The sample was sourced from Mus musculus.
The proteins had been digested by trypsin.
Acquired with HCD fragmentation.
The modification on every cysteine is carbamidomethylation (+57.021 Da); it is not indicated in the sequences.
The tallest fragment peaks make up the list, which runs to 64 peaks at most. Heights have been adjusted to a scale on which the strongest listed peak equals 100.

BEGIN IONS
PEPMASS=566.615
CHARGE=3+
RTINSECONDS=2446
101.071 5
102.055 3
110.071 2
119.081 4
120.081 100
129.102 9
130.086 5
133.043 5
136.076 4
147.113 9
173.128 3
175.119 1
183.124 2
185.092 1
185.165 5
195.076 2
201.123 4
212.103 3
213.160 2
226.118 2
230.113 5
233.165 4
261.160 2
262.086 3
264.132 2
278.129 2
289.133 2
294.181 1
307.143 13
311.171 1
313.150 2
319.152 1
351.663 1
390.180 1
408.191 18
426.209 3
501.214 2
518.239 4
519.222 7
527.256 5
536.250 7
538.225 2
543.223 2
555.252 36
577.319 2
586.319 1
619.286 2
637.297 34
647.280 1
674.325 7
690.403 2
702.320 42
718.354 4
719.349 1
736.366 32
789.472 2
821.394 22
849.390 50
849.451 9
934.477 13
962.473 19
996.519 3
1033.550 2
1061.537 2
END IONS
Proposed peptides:
#1 [Delta:H(2)C(2)]-RENEFFIVTQTCK: strong
PTMs: an acetaldehyde adduct on the N-terminus | Cleavages seen: 11 of 12 | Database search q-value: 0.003 | Source protein: Kininogen-1 (Kng1, O08677) | Precursor neutral mass: 1696.823 Da | Residues whose order the peaks leave open: E2-N3
Explained peaks: 147.113 = y1, 307.143 = y2, 408.191 = y3, 536.250 = y4, 637.297 = y5, 319.152 = y5^2+, 736.366 = y6, 849.451 = y7, 996.519 = y8, 183.124 = b1, 426.209 = b3, 555.252 = b4, 278.129 = b4^2+, 702.320 = b5, 351.663 = b5^2+, 849.390 = b6, 962.473 = b7, 1061.537 = b8, 129.102 = y1-H2O, 130.086 = y1-NH3, 289.133 = y2-H2O, 390.180 = y3-H2O, 518.239 = y4-H2O, 519.222 = y4-NH3, 619.286 = y5-H2O, 718.354 = y6-H2O, 538.225 = b4-NH3, 527.256 = a4, 674.325 = a5, 821.394 = a6, 934.477 = a7, 1033.550 = a8, 173.128 = internal-VT-CO, 185.165 = internal-IV-CO, 201.123 = internal-VT, 212.103 = internal-TQ-H2O, 213.160 = internal-IV, 230.113 = internal-TQ, 233.165 = internal-FI-CO, 261.160 = internal-FI, 262.086 = internal-TC, 101.071 = imm. Q, 102.055 = imm. E, 120.081 = imm. F, 133.043 = imm. C(cam)